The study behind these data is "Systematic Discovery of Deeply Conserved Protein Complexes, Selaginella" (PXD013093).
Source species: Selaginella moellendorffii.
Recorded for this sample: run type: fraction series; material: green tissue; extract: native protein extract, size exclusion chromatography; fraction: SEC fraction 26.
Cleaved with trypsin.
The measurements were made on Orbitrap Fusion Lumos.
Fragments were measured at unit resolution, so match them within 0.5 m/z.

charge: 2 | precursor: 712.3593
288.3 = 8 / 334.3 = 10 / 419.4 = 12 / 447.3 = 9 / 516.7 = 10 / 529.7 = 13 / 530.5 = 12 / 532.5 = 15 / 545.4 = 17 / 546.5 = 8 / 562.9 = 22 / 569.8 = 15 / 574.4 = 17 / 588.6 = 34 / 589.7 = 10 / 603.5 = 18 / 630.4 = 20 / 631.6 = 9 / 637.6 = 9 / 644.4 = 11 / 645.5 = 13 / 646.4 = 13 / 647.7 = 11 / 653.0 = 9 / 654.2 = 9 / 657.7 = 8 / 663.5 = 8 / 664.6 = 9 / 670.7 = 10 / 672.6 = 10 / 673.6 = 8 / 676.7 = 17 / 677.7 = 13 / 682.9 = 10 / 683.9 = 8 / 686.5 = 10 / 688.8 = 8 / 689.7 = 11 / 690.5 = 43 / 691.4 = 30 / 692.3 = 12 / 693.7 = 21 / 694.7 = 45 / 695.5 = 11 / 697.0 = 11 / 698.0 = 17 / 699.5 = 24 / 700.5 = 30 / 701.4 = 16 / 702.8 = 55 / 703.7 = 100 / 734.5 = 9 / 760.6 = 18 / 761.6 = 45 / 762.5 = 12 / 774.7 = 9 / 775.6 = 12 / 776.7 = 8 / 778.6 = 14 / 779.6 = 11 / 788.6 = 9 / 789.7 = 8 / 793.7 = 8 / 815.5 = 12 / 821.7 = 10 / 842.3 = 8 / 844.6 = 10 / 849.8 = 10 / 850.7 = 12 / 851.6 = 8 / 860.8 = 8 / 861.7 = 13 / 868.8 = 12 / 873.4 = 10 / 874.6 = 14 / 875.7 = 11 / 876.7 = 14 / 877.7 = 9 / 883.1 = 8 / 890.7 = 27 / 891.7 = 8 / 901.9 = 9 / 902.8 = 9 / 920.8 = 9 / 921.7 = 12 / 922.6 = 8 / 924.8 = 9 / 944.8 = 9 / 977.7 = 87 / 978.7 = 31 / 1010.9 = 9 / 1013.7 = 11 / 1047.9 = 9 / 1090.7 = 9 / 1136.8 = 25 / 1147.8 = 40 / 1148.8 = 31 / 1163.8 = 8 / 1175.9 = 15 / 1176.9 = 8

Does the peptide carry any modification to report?
The answer is no.

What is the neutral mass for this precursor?
M = (m/z − 1.00728) × 2 = 1422.704 Da.

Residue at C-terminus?
R (arginine).

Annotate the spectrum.
m/z 288.3: y2 +IR
m/z 532.5: y4 +ED
m/z 603.5: y5 +A
m/z 690.5: y6 +S
m/z 761.6: y7 +A
m/z 890.7: y8 +E
m/z 977.7: y9 +S
m/z 1090.7: y10 +L
m/z 1147.8: y11 +G
m/z 334.3: b3 +YLG
m/z 447.3: b4 +L
m/z 663.5: b6 +SE
m/z 734.5: b7 +A
m/z 821.7: b8 +S
m/z 1136.8: b11 +AED
m/z 645.5: b6-18
m/z 874.6: b9-18
m/z 419.4: a4
m/z 703.7: precursor-18(2+)
m/z 762.5: y7 M+1
m/z 891.7: y8 M+1
m/z 978.7: y9 M+1
m/z 1148.8: y11 M+1

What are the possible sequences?
YLGLSEASAEDIR (confidence 99%)

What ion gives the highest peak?
m/z 703.7 is labelled precursor-18(2+), which refers to the whole peptide after loss of water.

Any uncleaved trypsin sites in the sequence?
No missed cleavages.